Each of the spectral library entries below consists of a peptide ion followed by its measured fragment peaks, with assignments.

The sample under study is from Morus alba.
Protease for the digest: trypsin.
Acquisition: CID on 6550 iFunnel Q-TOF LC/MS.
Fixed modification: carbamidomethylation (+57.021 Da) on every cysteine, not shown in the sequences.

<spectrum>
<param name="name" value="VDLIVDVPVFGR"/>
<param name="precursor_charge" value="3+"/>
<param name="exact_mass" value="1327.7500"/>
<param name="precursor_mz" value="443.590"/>
<msms>
  <ion mz="55.0544" ab="18"/>
  <ion mz="70.0645" ab="20" ann="immonium P"/>
  <ion mz="71.0592" ab="5"/>
  <ion mz="72.0794" ab="100" ann="immonium V"/>
  <ion mz="73.9341" ab="6"/>
  <ion mz="84.0415" ab="7"/>
  <ion mz="86.0944" ab="31" ann="immonium L/I"/>
  <ion mz="120.0819" ab="3" ann="immonium F"/>
  <ion mz="121.0831" ab="2"/>
  <ion mz="133.0819" ab="5"/>
  <ion mz="135.1139" ab="7"/>
  <ion mz="151.1104" ab="4"/>
  <ion mz="159.0869" ab="7"/>
  <ion mz="160.0988" ab="3"/>
  <ion mz="169.0962" ab="12"/>
  <ion mz="169.1310" ab="5"/>
  <ion mz="187.1093" ab="5" ann="a2"/>
  <ion mz="197.1303" ab="20"/>
  <ion mz="201.1198" ab="6"/>
  <ion mz="204.1330" ab="5"/>
  <ion mz="215.1025" ab="19" ann="b2"/>
  <ion mz="218.6158" ab="5"/>
  <ion mz="219.1475" ab="4"/>
  <ion mz="227.1679" ab="8"/>
  <ion mz="228.5798" ab="7"/>
  <ion mz="232.1348" ab="5"/>
  <ion mz="253.1858" ab="3"/>
  <ion mz="257.1037" ab="3"/>
  <ion mz="271.0834" ab="2"/>
  <ion mz="271.1718" ab="5"/>
  <ion mz="288.1681" ab="75" ann="y5++"/>
  <ion mz="294.2729" ab="8"/>
  <ion mz="295.1340" ab="4"/>
  <ion mz="303.1401" ab="18"/>
  <ion mz="312.1556" ab="9" ann="int(DVP)"/>
  <ion mz="314.1653" ab="6"/>
  <ion mz="315.1912" ab="8"/>
  <ion mz="325.1902" ab="3"/>
  <ion mz="328.1802" ab="11" ann="b3"/>
  <ion mz="329.1917" ab="11" ann="y6-NH3++"/>
  <ion mz="339.3076" ab="9"/>
  <ion mz="364.1578" ab="2"/>
  <ion mz="372.2287" ab="6"/>
  <ion mz="379.2070" ab="34" ann="y3"/>
  <ion mz="380.2049" ab="13"/>
  <ion mz="385.0364" ab="5"/>
  <ion mz="391.8334" ab="14"/>
  <ion mz="399.2597" ab="6"/>
  <ion mz="400.5196" ab="5"/>
  <ion mz="401.8254" ab="4"/>
  <ion mz="402.8733" ab="4"/>
  <ion mz="410.5128" ab="2"/>
  <ion mz="411.2136" ab="7"/>
  <ion mz="413.2732" ab="3" ann="a4"/>
  <ion mz="425.1856" ab="7"/>
  <ion mz="425.2305" ab="2"/>
  <ion mz="427.2381" ab="3"/>
  <ion mz="429.2000" ab="3"/>
  <ion mz="436.2253" ab="8"/>
  <ion mz="437.2269" ab="16"/>
  <ion mz="437.8632" ab="7"/>
  <ion mz="441.2725" ab="19" ann="b4"/>
  <ion mz="467.2788" ab="3"/>
  <ion mz="478.2656" ab="2"/>
  <ion mz="479.2714" ab="6"/>
  <ion mz="485.1194" ab="9"/>
  <ion mz="485.2734" ab="3"/>
  <ion mz="502.7409" ab="7"/>
  <ion mz="514.2861" ab="3"/>
  <ion mz="514.7070" ab="5"/>
  <ion mz="523.2381" ab="3"/>
  <ion mz="538.2877" ab="2"/>
  <ion mz="540.3301" ab="5" ann="b5"/>
  <ion mz="542.2616" ab="3"/>
  <ion mz="543.2751" ab="3"/>
  <ion mz="556.2977" ab="9"/>
  <ion mz="557.1929" ab="2"/>
  <ion mz="558.2922" ab="3"/>
  <ion mz="568.2745" ab="3"/>
  <ion mz="571.7135" ab="4"/>
  <ion mz="574.2022" ab="4"/>
  <ion mz="575.3247" ab="41" ann="y5"/>
  <ion mz="575.7006" ab="3"/>
  <ion mz="576.1012" ab="3"/>
  <ion mz="610.3376" ab="6"/>
  <ion mz="617.7563" ab="5"/>
  <ion mz="622.2960" ab="3"/>
  <ion mz="623.3118" ab="3"/>
  <ion mz="638.3542" ab="3"/>
  <ion mz="639.4196" ab="8"/>
  <ion mz="641.3464" ab="4"/>
  <ion mz="655.3643" ab="25" ann="b6"/>
  <ion mz="656.2215" ab="2"/>
  <ion mz="674.3885" ab="5" ann="y6"/>
  <ion mz="678.2309" ab="7"/>
  <ion mz="709.4418" ab="2"/>
  <ion mz="754.4358" ab="4" ann="b7"/>
  <ion mz="789.4296" ab="3" ann="y7"/>
  <ion mz="890.5101" ab="6"/>
  <ion mz="1122.4965" ab="2"/>
</msms>
</spectrum>
Conf.: 99%

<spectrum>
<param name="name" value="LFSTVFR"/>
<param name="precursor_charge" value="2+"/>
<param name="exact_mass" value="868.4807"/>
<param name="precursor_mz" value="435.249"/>
<msms>
  <ion mz="58.0641" ab="2"/>
  <ion mz="60.0431" ab="7" ann="immonium S"/>
  <ion mz="70.0624" ab="5"/>
  <ion mz="72.0796" ab="3" ann="immonium V"/>
  <ion mz="74.0572" ab="5"/>
  <ion mz="84.0799" ab="4"/>
  <ion mz="86.0954" ab="65" ann="immonium L/I"/>
  <ion mz="102.0896" ab="5"/>
  <ion mz="117.0988" ab="4"/>
  <ion mz="120.0797" ab="20" ann="immonium F"/>
  <ion mz="141.1012" ab="14"/>
  <ion mz="143.0779" ab="5"/>
  <ion mz="143.1171" ab="15"/>
  <ion mz="147.1098" ab="9"/>
  <ion mz="148.1175" ab="4"/>
  <ion mz="155.1139" ab="5"/>
  <ion mz="157.0947" ab="3"/>
  <ion mz="171.1114" ab="4"/>
  <ion mz="175.1176" ab="5" ann="y1"/>
  <ion mz="188.1311" ab="3"/>
  <ion mz="189.0674" ab="6"/>
  <ion mz="195.1093" ab="5"/>
  <ion mz="199.1779" ab="2"/>
  <ion mz="201.0465" ab="6"/>
  <ion mz="217.0933" ab="6"/>
  <ion mz="219.1597" ab="5"/>
  <ion mz="227.1693" ab="4"/>
  <ion mz="233.1632" ab="100" ann="a2"/>
  <ion mz="235.1040" ab="3"/>
  <ion mz="248.1488" ab="2"/>
  <ion mz="260.1891" ab="3"/>
  <ion mz="261.1584" ab="53" ann="b2"/>
  <ion mz="261.2543" ab="2"/>
  <ion mz="261.3665" ab="2"/>
  <ion mz="265.6689" ab="5"/>
  <ion mz="272.1648" ab="4"/>
  <ion mz="274.1830" ab="3"/>
  <ion mz="283.1388" ab="16"/>
  <ion mz="297.2001" ab="2"/>
  <ion mz="299.1005" ab="3"/>
  <ion mz="305.1511" ab="4"/>
  <ion mz="322.1870" ab="10" ann="y2"/>
  <ion mz="348.1868" ab="6" ann="b3"/>
  <ion mz="356.8202" ab="5"/>
  <ion mz="366.7011" ab="7"/>
  <ion mz="369.7071" ab="4"/>
  <ion mz="371.7928" ab="3"/>
  <ion mz="374.0935" ab="2"/>
  <ion mz="376.2098" ab="10"/>
  <ion mz="381.1570" ab="5"/>
  <ion mz="387.2116" ab="4"/>
  <ion mz="401.6994" ab="13"/>
  <ion mz="402.1909" ab="2"/>
  <ion mz="405.8441" ab="9"/>
  <ion mz="406.2475" ab="7"/>
  <ion mz="407.2189" ab="2"/>
  <ion mz="414.2196" ab="3"/>
  <ion mz="417.2378" ab="12"/>
  <ion mz="421.2552" ab="14" ann="y3"/>
  <ion mz="422.2505" ab="6"/>
  <ion mz="423.4511" ab="9"/>
  <ion mz="425.6921" ab="6"/>
  <ion mz="426.2364" ab="14" ann="p-H2O++"/>
  <ion mz="437.8459" ab="2"/>
  <ion mz="474.9136" ab="2"/>
  <ion mz="486.3124" ab="2"/>
  <ion mz="499.2975" ab="2"/>
  <ion mz="515.3322" ab="2"/>
  <ion mz="518.8882" ab="7"/>
  <ion mz="520.2494" ab="6"/>
  <ion mz="522.3033" ab="17" ann="y4"/>
  <ion mz="523.9408" ab="7"/>
  <ion mz="530.3663" ab="2"/>
  <ion mz="538.3201" ab="2"/>
  <ion mz="539.7645" ab="3"/>
  <ion mz="540.1710" ab="2"/>
  <ion mz="545.7896" ab="2"/>
  <ion mz="554.2936" ab="2"/>
  <ion mz="560.3430" ab="5"/>
  <ion mz="567.7695" ab="4"/>
  <ion mz="574.3155" ab="2"/>
  <ion mz="591.3293" ab="3" ann="y5-H2O"/>
  <ion mz="592.2270" ab="3"/>
  <ion mz="601.8406" ab="5"/>
  <ion mz="608.8315" ab="3"/>
  <ion mz="609.3344" ab="55" ann="y5"/>
  <ion mz="621.3335" ab="4"/>
  <ion mz="626.3576" ab="2"/>
  <ion mz="628.3323" ab="3"/>
  <ion mz="630.3446" ab="14"/>
  <ion mz="639.3840" ab="7"/>
  <ion mz="644.3597" ab="7"/>
  <ion mz="656.4278" ab="2"/>
  <ion mz="712.3649" ab="3"/>
  <ion mz="738.1213" ab="6"/>
  <ion mz="756.3981" ab="18" ann="y6"/>
  <ion mz="757.4207" ab="7"/>
  <ion mz="808.4506" ab="2"/>
  <ion mz="814.3878" ab="2"/>
  <ion mz="943.4630" ab="2"/>
</msms>
</spectrum>
Conf.: 99%